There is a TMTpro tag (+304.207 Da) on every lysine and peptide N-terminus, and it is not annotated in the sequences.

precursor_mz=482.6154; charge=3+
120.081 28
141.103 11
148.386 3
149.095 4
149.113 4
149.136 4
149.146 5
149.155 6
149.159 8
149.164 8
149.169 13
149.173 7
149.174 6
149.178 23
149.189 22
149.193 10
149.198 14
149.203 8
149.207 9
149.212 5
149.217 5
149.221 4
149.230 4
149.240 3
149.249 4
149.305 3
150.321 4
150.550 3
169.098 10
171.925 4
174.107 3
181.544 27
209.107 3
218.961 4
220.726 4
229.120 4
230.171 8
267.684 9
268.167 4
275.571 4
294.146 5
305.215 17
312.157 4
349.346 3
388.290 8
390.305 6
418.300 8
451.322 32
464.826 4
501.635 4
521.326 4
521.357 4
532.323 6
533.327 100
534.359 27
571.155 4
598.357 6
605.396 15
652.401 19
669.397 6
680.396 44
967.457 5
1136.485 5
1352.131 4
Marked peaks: 451.322 y1 +K | 598.357 y2 +M[+15.9949] | 669.397 y3 +A | 418.300 b1 +L | 533.327 b2 +D | 680.396 b3 +F | 534.359 y2-CH4SO | 605.396 y3-CH4SO | 390.305 a1 | 652.401 a3 | 120.081 imm. F | 305.215 tag ion
Candidate: LDFPAM[+15.9949]K
Match confidence: 99%
Alternatives: none close
Theoretical neutral mass: 1444.8245 Da | Precursor mass error: -0.1 ppm | Protein match: Lactoylglutathione lyase (Glo1, Q9CPU0) | Species: Mus musculus | Residues whose order the peaks leave open: none

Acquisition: Species: Mus musculus. Conditions of this sample: strain: Ts65Dn x B6C3F1 offspring; material: cerebral cortex synaptic fraction; extract: Triton-insoluble synaptic fraction. Protease: trypsin. Measured on Orbitrap Fusion.